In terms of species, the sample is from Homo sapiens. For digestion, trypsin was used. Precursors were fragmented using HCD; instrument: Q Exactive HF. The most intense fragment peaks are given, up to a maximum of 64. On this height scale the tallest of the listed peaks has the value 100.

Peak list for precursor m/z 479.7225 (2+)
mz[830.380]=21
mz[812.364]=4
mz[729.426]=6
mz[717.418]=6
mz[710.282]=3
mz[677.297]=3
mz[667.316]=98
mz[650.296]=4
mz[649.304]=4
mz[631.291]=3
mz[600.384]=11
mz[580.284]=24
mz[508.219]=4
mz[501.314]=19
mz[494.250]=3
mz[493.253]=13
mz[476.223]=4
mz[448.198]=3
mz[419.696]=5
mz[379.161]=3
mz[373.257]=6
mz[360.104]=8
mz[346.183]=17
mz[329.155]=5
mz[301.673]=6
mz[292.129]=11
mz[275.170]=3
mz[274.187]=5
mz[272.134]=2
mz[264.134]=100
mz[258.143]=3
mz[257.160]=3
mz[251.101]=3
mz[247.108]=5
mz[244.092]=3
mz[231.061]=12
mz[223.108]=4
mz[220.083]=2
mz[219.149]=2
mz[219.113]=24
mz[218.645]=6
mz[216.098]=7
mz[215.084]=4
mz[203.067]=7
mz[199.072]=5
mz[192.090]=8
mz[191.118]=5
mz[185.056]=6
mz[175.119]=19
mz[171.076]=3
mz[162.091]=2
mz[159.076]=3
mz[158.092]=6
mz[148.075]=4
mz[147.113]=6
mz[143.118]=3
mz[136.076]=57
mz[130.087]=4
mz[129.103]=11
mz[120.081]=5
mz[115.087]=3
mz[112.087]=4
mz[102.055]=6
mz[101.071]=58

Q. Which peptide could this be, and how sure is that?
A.
1. [Carbamidomethyl]-AYSSFGGGR [85%]

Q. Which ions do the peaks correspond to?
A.
175.119  y1 +R
346.183  y4 +GGG
493.253  y5 +F
580.284  y6 +S
667.316  y7 +S
830.380  y8 +Y
292.129  b2 +[Carbamidomethyl]-AY
379.161  b3 +S
158.092  y1-NH3
272.134  y3-NH3
329.155  y4-NH3
476.223  y5-NH3
649.304  y7-H2O
812.364  y8-H2O
101.071  a1
264.134  a2
223.108  YS-CO internal
251.101  YS internal
112.087  Imm-R-NH3
120.081  Imm-F
136.076  Imm-Y

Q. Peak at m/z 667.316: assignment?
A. You are looking at y7 at m/z 667.316, which corresponds to the last 7 residues (SSFGGGR), charge 1+.

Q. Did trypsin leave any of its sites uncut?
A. Zero.